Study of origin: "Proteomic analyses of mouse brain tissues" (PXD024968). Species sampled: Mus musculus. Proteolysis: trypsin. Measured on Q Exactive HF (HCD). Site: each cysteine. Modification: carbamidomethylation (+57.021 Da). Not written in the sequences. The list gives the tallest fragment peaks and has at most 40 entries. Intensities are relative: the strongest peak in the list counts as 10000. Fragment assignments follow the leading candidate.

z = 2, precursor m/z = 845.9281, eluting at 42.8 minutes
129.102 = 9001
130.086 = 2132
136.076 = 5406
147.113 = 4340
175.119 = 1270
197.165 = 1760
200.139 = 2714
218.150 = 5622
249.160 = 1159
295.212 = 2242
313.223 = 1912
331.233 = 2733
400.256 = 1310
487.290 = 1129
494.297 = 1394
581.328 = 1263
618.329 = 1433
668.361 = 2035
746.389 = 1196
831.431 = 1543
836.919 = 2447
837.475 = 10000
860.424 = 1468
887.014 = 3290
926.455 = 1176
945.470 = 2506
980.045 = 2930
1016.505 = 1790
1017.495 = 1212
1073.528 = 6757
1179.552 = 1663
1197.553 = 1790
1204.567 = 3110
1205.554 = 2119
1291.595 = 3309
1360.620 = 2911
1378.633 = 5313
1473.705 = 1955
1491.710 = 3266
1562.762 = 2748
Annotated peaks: 129.102 is y1-H2O, 1073.528 is y10, 218.150 is y2, 136.076 is immonium Y, 1378.633 is y13, 147.113 is y1, 1291.595 is y12, 1491.710 is y14, 1204.567 is y11, 1360.620 is b13, 1562.762 is y15, 331.233 is y3, 200.139 is b2, 945.470 is y8, 836.919 is parent-H2O 2+, 295.212 is b3-H2O, 130.086 is y1-NH3, 668.361 is y6, 1473.705 is b14, 313.223 is b3, 1016.505 is y9, 1197.553 is b12, 1179.552 is b12-H2O, 831.431 is y7, 860.424 is b9, 618.329 is b6, 494.297 is y4, 400.256 is b4, 581.328 is y5, 746.389 is b8, 487.290 is b5
Match: KALSSMGANYSSYLAK (confident)
Monoisotopic mass: 1689.8396 Da
Mass error: +1.2 ppm
Matched intensity: 78%
Bonds covered: 15 of 15
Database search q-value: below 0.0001
From protein: Troponin T, fast skeletal muscle (Tnnt3, Q9QZ47)
Organism: Mus musculus
Neutral mass: 1689.842 Da